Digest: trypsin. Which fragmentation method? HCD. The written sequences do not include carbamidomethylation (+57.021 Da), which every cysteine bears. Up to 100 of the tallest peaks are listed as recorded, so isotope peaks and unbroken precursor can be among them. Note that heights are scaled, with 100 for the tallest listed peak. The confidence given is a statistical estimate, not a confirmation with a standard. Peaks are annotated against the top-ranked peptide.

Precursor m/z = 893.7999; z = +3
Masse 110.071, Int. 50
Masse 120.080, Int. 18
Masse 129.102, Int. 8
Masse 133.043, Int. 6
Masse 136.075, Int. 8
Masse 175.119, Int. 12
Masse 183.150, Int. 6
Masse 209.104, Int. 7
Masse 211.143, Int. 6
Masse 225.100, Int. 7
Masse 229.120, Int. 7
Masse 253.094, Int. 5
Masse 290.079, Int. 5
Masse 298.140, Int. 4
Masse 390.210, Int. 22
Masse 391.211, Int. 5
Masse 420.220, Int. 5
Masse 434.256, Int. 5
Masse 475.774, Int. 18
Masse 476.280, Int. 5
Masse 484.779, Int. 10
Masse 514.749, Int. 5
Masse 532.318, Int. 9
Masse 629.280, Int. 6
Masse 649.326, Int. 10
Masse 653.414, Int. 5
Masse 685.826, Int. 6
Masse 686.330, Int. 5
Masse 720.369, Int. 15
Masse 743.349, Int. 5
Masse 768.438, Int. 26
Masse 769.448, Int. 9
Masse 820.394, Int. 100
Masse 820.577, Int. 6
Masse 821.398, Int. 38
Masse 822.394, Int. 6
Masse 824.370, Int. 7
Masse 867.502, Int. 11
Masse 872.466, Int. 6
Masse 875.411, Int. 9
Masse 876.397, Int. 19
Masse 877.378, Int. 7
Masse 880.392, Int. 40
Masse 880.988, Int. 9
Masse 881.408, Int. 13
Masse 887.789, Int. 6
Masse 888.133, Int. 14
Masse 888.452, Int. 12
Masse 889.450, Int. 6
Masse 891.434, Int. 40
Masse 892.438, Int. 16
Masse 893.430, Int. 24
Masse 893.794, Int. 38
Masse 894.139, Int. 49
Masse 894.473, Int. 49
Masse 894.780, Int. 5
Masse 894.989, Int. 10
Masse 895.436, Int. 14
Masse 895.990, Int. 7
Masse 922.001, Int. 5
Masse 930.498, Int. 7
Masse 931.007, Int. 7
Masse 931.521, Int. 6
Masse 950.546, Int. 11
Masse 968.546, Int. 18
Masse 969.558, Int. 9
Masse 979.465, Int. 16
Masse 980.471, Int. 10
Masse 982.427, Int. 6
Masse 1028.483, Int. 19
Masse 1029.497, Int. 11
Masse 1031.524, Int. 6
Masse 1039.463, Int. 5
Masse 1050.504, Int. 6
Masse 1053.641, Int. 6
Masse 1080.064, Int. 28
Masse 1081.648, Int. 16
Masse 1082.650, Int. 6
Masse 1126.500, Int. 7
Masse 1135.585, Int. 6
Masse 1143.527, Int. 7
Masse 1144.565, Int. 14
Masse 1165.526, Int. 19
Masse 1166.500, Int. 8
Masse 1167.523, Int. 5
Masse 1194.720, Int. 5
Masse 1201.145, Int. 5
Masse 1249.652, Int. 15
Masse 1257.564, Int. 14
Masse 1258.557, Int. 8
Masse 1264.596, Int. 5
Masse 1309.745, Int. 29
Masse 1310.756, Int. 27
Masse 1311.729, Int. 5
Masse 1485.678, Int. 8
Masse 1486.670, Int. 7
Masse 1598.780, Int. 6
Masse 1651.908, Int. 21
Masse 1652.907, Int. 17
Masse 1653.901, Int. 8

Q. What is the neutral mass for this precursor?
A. A neutral mass of 2678.378 Da follows from (m/z − 1.00728) × 3.

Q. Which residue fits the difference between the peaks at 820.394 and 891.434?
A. Subtraction gives 71.040, which matches the residue mass of alanine (A) (71.037).

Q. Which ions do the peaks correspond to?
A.
mz,ion
110.071,immonium H
120.080,immonium F
175.119,y1
209.104,internal HA
225.100,internal DH-CO
229.120,internal LD
253.094,internal DH
390.210,y3
391.211,y3 isotope
434.256,b8 2+
475.774,b9-H2O 2+
476.280,b9-H2O 2+ isotope
484.779,b9 2+
514.749,y9 2+
532.318,b10-H2O 2+
629.280,y11 2+
653.414,b6
685.826,y12 2+
686.330,y12 2+ isotope
743.349,y13 2+
768.438,b7
769.448,b7 isotope
820.394,y7
821.398,y7 isotope
822.394,y7 2nd isotope
867.502,b8
887.789,p-H2O 3+
888.133,p-NH3 3+
891.434,y8
892.438,y8 isotope
893.794,p 3+
922.001,b17-NH3 2+
930.498,b17 2+
931.007,b17 2+ isotope
950.546,b9-H2O
968.546,b9
1028.483,y9
1053.641,a10
1081.648,b10
1082.650,b10 isotope
1126.500,y10-NH3
1143.527,y10
1194.720,b11
1257.564,y11
1258.557,y11 isotope
1309.745,b12
1310.756,b12 isotope
1485.678,y13
1486.670,y13 isotope
1598.780,y14
1651.908,b15
1652.907,b15 isotope
1653.901,b15 2nd isotope

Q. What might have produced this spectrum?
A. RAQALLDVTLLDINDHAPAFN(+0.98)QSR
Estimated confidence: 95%

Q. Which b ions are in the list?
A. b6, b7, b8, b9, b10, b11, b12, b15 and b17.

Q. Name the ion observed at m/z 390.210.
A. m/z 390.210 is labelled y3, which refers to the last 3 residues (QSR), charge 1+.

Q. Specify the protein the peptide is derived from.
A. Protocadherin-16 (DCHS1, Q96JQ0), residues 236 to 259.

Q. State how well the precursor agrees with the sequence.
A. Calc. m/z 893.7998, error +0.1 ppm.